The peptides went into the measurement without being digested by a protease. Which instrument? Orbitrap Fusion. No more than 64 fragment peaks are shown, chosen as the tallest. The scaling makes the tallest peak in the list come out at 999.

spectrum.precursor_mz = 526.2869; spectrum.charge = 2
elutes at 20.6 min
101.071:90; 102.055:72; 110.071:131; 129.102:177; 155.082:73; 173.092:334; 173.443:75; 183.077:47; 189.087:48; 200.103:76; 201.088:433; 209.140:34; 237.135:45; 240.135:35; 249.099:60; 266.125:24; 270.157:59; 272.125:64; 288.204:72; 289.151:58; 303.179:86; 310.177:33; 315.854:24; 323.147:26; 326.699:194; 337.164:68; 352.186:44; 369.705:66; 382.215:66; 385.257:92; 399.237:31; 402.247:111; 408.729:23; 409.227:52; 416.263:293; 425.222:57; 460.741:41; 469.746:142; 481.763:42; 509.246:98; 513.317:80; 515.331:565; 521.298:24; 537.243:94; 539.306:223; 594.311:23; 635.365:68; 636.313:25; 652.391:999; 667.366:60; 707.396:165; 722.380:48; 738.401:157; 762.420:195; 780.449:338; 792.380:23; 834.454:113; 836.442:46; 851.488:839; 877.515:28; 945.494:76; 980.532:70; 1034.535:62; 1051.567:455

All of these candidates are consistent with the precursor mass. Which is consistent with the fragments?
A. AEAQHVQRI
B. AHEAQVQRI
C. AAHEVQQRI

A

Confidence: 99%
Matched peaks: imm. Q = 101.071, imm. E = 102.055, imm. H = 110.071, a2 = 173.092, b2-H2O = 183.077, int AQ = 200.103, b2 = 201.088, int HV-CO = 209.140, int HV = 237.135, int QH = 266.125, b3 = 272.125, y2 = 288.204, y5++ = 326.699, int AQH = 337.164, y6-NH3++ = 382.215, y3-NH3 = 399.237, y3 = 416.263, b8++ = 460.741, y8-H2O++ = 481.763, a5 = 509.246, y4 = 515.331, int HVQR = 521.298, b5 = 537.243, y5-NH3 = 635.365, b6 = 636.313, y5 = 652.391, y6 = 780.449, y7-NH3 = 834.454, y7 = 851.488, y8 = 980.532, p = 1051.567